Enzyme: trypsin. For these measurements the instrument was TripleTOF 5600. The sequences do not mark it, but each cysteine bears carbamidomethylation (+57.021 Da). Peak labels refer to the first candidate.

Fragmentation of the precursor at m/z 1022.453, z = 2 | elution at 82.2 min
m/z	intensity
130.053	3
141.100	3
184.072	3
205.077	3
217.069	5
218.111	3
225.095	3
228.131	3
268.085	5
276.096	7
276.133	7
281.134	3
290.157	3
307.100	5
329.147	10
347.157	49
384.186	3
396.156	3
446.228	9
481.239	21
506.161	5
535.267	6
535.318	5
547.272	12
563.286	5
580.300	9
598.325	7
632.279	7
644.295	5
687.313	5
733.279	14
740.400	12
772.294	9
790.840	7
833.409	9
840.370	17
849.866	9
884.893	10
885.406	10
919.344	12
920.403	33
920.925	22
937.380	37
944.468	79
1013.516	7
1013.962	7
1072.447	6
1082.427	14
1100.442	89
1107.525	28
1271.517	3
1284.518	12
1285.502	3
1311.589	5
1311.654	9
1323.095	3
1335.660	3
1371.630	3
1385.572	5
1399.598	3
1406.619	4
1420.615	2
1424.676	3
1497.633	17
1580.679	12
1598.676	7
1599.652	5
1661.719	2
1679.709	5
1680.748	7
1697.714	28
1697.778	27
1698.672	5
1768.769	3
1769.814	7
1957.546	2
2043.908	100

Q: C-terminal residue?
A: E (glutamate).

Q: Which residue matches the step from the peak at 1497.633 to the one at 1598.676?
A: Subtraction gives 101.043, which matches the residue mass of threonine (T) (101.048).

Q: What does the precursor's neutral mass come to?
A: The expression (m/z − 1.00728) × 2 evaluates to 2042.891 Da.

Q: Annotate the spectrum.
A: 347.157 [y(4)], 446.228 [y(5)], 547.272 [y(6)], 944.468 [y(10)], 1107.525 [y(11)], 276.096 [b(3)], 506.161 [b(5)], 733.279 [b(8)], 937.380 [b(10)], 1100.442 [b(11)], 1284.518 [b(13)], 1497.633 [b(15)], 1598.676 [b(16)], 1697.778 [b(17)], 1768.769 [b(18)], 329.147 [y(4)-18], 772.294 [b(9)-18], 919.344 [b(10)-18], 1082.427 [b(11)-18], 1580.679 [b(16)-18], 1679.709 [b(17)-18], 1680.748 [b(17)-17], 1072.447 [a(11)], 2043.908 [p]

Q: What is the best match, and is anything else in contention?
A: M[+15.9949]GADDGGLGFYPSNVTVAAGE
Posterior probability: 99%
Other contenders: none

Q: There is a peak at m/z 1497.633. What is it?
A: The peak at m/z 1497.633 comes from b(15), that is, the first 15 residues (MGADDGGLGFYPSNV), charge 1+.